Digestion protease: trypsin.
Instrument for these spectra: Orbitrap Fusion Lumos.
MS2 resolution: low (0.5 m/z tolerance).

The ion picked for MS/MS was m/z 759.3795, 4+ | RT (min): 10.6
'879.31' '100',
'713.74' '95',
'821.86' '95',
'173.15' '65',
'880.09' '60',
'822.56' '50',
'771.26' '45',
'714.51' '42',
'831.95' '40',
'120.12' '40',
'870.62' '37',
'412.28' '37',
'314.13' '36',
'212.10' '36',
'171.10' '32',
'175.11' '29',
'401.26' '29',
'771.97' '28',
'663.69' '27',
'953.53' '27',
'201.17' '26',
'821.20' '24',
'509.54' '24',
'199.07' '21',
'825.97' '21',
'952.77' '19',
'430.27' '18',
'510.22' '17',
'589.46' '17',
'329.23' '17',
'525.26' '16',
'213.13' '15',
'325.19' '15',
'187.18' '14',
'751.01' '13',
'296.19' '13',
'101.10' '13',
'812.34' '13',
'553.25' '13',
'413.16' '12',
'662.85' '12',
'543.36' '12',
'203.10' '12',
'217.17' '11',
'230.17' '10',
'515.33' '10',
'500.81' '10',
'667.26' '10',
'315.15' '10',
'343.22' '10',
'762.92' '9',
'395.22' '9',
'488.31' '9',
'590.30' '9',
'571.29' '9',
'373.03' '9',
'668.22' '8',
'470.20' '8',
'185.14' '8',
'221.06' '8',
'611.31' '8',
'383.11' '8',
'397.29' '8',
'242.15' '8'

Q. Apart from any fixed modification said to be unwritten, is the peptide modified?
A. Yes, carbamidomethylation on C18.

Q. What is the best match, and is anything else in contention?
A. SLQTLPTDSSTFDTDTFC[+57.0215]PPRPKPVAR
Confidence: 0.99

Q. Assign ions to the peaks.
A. y15^2 at 879.31 | y12^2 at 713.74 | y14^2 at 821.86 | a2 at 173.15 | y13^2 at 771.26 | immonium F at 120.12 | y7^2 or b4-H2O at 412.28 | y1 at 175.11 | b2 at 201.17 | y9^2 at 509.54 | y16^2 at 952.77 | b4 at 430.27 | y10^2 at 589.46 | b3 at 329.23 | b5-H2O at 525.26 | y5-NH3 at 553.25 | b5 at 543.36 | y6 at 667.26